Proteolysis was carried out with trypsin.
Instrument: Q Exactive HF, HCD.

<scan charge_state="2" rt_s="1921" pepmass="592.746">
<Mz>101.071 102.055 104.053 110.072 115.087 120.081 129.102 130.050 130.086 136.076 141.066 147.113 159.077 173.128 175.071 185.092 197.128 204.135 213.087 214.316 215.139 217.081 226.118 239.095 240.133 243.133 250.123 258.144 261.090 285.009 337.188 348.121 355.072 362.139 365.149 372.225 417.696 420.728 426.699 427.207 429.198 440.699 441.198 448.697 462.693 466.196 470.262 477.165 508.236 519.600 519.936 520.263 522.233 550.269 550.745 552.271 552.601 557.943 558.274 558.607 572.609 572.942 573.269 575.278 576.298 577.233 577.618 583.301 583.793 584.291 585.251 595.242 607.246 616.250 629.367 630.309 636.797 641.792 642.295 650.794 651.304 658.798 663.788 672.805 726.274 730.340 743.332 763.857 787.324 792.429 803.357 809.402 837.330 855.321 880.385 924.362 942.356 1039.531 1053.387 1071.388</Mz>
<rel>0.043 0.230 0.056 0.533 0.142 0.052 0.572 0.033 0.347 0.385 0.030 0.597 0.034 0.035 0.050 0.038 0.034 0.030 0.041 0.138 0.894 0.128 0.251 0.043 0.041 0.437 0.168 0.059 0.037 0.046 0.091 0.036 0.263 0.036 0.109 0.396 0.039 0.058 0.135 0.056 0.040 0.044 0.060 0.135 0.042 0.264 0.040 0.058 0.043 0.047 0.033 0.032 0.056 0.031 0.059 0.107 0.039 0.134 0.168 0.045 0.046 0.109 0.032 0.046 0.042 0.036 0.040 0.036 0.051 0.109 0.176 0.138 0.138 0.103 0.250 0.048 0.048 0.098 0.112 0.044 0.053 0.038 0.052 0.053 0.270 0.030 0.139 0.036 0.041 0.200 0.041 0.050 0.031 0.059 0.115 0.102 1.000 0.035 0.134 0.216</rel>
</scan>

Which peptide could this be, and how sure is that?
  LESEMETDCK: almost certain

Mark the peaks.
- E immonium, 102.055
- M immonium, 104.053
- y(1)-H2O+, 129.102
- y(1)-NH3+, 130.086
- y(1)+, 147.113
- a(2)+, 215.139
- b(2)+, 243.133
- y(2)+, 250.123
- y(3)-NH3+, 348.121
- int(MET), 362.139
- y(3)+, 365.149
- b(4)-H2O+, 441.198
- y(4)+, 466.196
- int(ESEM), 477.165
- y(5)-H2O+, 577.233
- y(5)+, 595.242
- y(6)+, 726.274
- y(7)+, 855.321
- y(8)+, 942.356
- y(9)-H2O+, 1053.387
- y(9)+, 1071.388

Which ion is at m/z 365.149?
The signal at m/z 365.149 corresponds to y(3)+, namely the last 3 residues (DCK), charge 1+.

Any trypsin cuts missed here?
Zero missed sites.